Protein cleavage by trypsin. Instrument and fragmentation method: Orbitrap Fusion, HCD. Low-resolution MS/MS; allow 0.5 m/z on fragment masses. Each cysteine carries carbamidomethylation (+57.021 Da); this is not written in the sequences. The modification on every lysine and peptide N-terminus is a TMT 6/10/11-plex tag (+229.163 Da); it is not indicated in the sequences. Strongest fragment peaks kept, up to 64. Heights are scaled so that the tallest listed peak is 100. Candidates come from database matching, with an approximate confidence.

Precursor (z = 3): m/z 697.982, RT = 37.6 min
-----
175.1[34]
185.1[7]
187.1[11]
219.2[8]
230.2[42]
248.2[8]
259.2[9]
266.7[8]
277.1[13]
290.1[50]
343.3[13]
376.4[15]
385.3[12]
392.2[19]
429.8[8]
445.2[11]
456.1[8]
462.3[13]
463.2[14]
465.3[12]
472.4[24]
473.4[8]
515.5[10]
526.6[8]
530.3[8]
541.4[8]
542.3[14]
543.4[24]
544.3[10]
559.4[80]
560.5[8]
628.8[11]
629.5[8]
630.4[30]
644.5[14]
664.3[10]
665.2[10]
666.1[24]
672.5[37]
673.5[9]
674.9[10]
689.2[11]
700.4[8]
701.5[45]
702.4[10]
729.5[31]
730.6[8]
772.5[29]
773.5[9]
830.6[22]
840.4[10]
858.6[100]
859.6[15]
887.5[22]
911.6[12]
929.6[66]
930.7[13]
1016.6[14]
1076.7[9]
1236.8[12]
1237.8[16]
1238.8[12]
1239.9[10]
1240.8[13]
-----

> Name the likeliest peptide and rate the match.
1. LEAEGEAM[+15.9949]EDAAAPGDDR - 99%

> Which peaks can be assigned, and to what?
175.1 [y1], 290.1 [y2], 462.3 [y4], 559.4 [y5], 630.4 [y6], 701.5 [y7], 772.5 [y8], 887.5 [y9], 1016.6 [y10], 343.3 [b1], 472.4 [b2], 543.4 [b3], 672.5 [b4], 729.5 [b5], 858.6 [b6], 429.8 [b6++], 929.6 [b7], 1076.7 [b8], 541.4 [y5-H2O], 542.3 [y5-NH3], 911.6 [b7-H2O], 515.5 [a3], 644.5 [a4], 830.6 [a6], 473.4 [b2 iso1], 544.3 [b3 iso1], 560.5 [y5 iso1], 673.5 [b4 iso1], 702.4 [y7 iso1], 730.6 [b5 iso1], 773.5 [y8 iso1], 859.6 [b6 iso1], 930.7 [b7 iso1]

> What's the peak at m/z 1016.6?
The ion y10 gives the peak at m/z 1016.6; it corresponds to the last 10 residues (EDAAAPGDDR), charge 1+.

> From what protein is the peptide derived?
Isoform 2 of NADH dehydrogenase [ubiquinone] flavoprotein 3, mitochondrial (NDUFV3, P56181-2), residues 400 to 417.